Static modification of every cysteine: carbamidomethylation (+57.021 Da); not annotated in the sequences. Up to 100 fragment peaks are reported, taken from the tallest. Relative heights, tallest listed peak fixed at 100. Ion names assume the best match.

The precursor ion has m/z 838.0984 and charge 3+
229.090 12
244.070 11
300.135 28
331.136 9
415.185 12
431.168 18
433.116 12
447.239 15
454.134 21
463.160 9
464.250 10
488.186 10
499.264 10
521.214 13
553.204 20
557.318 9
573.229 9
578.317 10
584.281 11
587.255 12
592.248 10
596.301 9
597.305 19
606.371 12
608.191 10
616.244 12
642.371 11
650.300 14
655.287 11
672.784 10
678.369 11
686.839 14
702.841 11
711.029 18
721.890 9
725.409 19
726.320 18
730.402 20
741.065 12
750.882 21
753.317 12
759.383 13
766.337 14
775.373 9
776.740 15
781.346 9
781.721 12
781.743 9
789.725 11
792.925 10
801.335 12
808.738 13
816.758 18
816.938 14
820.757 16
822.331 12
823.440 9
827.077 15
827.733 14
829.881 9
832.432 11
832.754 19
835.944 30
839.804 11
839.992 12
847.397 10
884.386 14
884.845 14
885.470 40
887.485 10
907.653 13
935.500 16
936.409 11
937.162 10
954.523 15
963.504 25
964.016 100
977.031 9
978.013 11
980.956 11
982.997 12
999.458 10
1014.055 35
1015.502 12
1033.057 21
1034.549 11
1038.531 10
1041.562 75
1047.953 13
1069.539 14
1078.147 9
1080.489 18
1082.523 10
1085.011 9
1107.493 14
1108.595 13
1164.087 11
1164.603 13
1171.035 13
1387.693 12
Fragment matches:
y4: 499.264
y11: 1387.693
y12^2 +I: 750.882
y14^2 +GI: 835.944
y15^2 +V: 885.470
y17^2 +GV: 963.504
y19^2 +GV: 1041.562
y21^2 +NM: 1164.087
b3 +ANN: 300.135
b4 +M: 431.168
b5 +G: 488.186
b6 +V: 587.255
y17-H2O^2: 954.523
y19-NH3^2: 1033.057
b8-NH3: 726.320
b12-NH3: 1108.595
parent-NH3^3: 832.432
Candidate sequences: {"ANNMGVGVVGIIECNFLKPTHNK": "90%"}
Formula: C109H178N32O32S2; Explained intensity: 25%; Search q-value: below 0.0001; Species: Homo sapiens; Observed mass: 2511.273 Da; Residues the ladder does not order: A1-N2, G7-V8, G10-I11, E13-P19, T20-K23

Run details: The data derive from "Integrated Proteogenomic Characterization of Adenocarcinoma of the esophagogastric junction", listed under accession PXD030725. The biological material was derived from Homo sapiens. Sample details: material: esophagogastric junction tissue. The digestion used trypsin. Data acquired on autoflex.